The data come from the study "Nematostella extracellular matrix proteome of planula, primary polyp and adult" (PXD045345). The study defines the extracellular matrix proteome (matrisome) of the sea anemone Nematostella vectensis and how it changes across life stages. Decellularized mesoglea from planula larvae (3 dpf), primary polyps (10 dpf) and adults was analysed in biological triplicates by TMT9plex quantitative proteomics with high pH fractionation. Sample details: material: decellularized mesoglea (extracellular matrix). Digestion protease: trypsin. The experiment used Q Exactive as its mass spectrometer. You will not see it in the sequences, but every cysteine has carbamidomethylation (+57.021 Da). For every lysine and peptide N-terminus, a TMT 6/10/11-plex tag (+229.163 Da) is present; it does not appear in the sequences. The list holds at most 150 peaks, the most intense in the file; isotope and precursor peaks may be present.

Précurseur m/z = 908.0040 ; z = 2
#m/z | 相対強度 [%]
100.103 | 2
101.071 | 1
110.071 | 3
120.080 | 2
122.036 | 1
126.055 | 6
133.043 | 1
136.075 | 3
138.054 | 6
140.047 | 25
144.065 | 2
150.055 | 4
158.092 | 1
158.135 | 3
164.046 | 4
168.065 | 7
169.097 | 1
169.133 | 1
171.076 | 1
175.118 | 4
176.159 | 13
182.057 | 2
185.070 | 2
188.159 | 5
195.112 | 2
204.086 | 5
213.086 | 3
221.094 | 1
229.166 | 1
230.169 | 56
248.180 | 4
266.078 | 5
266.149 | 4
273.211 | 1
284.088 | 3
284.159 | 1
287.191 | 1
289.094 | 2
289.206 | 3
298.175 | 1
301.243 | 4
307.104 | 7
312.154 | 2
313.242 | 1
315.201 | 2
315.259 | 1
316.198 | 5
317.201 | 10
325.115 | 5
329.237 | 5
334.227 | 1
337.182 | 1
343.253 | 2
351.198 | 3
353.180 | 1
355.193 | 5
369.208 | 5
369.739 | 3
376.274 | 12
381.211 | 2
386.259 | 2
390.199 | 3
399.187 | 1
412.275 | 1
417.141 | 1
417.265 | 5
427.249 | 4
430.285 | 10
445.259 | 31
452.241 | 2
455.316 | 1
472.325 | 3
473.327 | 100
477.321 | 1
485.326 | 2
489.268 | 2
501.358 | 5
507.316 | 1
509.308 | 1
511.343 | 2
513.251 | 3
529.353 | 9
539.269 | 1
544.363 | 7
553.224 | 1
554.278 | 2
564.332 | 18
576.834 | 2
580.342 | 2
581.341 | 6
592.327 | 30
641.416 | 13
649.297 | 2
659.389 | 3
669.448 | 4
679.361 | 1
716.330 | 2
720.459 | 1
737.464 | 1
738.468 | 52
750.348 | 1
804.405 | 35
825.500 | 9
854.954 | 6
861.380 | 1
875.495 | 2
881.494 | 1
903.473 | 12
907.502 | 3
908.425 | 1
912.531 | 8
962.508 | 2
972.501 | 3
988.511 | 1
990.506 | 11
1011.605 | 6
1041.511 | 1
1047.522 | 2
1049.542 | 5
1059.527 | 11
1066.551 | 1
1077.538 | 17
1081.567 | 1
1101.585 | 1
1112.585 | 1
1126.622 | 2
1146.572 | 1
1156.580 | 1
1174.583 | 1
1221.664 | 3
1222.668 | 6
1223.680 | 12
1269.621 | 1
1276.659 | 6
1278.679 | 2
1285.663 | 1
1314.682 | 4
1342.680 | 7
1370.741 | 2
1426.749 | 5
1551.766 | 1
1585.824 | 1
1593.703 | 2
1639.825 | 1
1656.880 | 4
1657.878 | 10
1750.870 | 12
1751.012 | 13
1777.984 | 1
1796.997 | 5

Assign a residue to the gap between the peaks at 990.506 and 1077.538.
Here the gap is 87.032, a match for serine (S) with its residue mass of 87.032.

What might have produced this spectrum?
SQFPDVSSPPAPK
Match confidence: firm, 99%

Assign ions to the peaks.
473.327 → y2
230.169 → cleaved tag
738.468 → y5
804.405 → b5
445.259 → b2
592.327 → b3
564.332 → a3
1077.538 → b8
641.416 → y4
376.274 → y1
903.473 → b6
1223.680 → y10
1059.527 → b8-H2O
990.506 → b7
317.201 → b1
825.500 → y6
912.531 → y7
544.363 → y3
1342.680 → b11
1011.605 → y8
417.265 → a2
1049.542 → a8
266.149 → int PPA
427.249 → b2-H2O
1314.682 → a11
213.086 → int PD
972.501 → b7-H2O
289.206 → a1
1370.741 → y11
120.080 → imm F
962.508 → a7
1126.622 → y9
312.154 → int PDV
195.112 → int PP
1156.580 → b9-H2O
1174.583 → b9
399.187 → int PDVS
101.071 → imm Q
169.097 → int PA
455.316 → y2-H2O
353.180 → int SPPA